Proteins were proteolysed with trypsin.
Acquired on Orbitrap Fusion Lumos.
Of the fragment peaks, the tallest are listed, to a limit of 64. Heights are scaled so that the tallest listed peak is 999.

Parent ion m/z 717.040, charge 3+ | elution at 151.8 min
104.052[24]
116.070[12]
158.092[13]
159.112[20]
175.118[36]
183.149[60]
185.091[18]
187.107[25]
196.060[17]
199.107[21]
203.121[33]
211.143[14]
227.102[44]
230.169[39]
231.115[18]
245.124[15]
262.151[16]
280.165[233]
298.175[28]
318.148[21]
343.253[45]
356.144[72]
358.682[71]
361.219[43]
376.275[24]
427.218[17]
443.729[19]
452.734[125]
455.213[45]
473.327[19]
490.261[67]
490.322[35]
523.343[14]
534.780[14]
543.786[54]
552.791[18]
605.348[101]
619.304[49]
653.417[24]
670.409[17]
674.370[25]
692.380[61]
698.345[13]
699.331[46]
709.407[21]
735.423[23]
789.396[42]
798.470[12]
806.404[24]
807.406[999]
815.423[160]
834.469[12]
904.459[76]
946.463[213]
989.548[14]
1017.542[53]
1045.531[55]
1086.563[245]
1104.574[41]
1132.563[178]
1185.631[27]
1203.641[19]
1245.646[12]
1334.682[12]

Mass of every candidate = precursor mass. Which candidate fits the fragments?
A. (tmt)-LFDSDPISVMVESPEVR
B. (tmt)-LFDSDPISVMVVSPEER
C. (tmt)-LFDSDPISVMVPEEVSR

Selected: C, (tmt)-LFDSDPISVMVPEEVSR.

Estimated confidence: confident
Assignments: 807.406 = b_5, 1086.563 = b_8-H2O, 280.165 = internal-PIS-H2O, 946.463 = y_8, 1132.563 = y_10, 815.423 = y_7, 605.348 = b_3, 904.459 = b_6, 356.144 = internal-PEE, 358.682 = y_6 2+, 490.261 = y_4, 692.380 = b_4, 183.149 = internal-PI-CO, 1045.531 = y_9, 1017.542 = b_7, 619.304 = y_5, 699.331 = y_6-NH3, 343.253 = b_1, 455.213 = internal-VPEE, 227.102 = internal-PE, 361.219 = y_3, 789.396 = b_5-H2O, 1104.574 = b_8, 230.169 = tag ion, 175.118 = y_1, 490.322 = b_2, 203.121 = internal-VM-CO, 298.175 = internal-PIS, 1185.631 = b_9-H2O, 674.370 = b_4-H2O, 187.107 = internal-SV, 104.052 = imm M, 318.148 = internal-SVM, 199.107 = internal-PE-CO, 159.112 = internal-SV-CO, 1203.641 = b_9, 231.115 = internal-VM, 262.151 = y_2, 245.124 = y_2-NH3, 989.548 = a_7, 211.143 = internal-PI, 158.092 = y_1-NH3, 698.345 = y_6-H2O, 1334.682 = b_10, 1245.646 = y_11